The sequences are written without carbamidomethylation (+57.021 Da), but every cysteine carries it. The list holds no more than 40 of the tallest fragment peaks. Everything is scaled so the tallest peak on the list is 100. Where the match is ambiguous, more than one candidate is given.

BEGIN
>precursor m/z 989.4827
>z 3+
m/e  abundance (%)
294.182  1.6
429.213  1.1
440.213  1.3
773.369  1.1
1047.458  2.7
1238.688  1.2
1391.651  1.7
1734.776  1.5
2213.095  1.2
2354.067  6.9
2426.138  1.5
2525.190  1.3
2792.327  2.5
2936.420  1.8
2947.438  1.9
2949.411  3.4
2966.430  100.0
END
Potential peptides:
1. GFGGVQVSPPNENVVVHNPSRPWWER plus a sodium ion in place of a proton (+21.982 Da), site not determined: less likely
Precursor neutral mass: 2965.426 Da
Marked peaks: 773.369 = y5 | 2792.327 = b25 | 2966.430 = precursor

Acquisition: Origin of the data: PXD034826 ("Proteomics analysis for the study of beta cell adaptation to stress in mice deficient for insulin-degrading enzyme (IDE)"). Material from Mus musculus was analysed. Sample conditions: strain: NOD; material: pancreatic islets. Enzyme used for proteolysis: trypsin. Instrument used: timsTOF. The peak lists were processed by MaxQuant, which moves fragments of known charge to their 1+ m/z.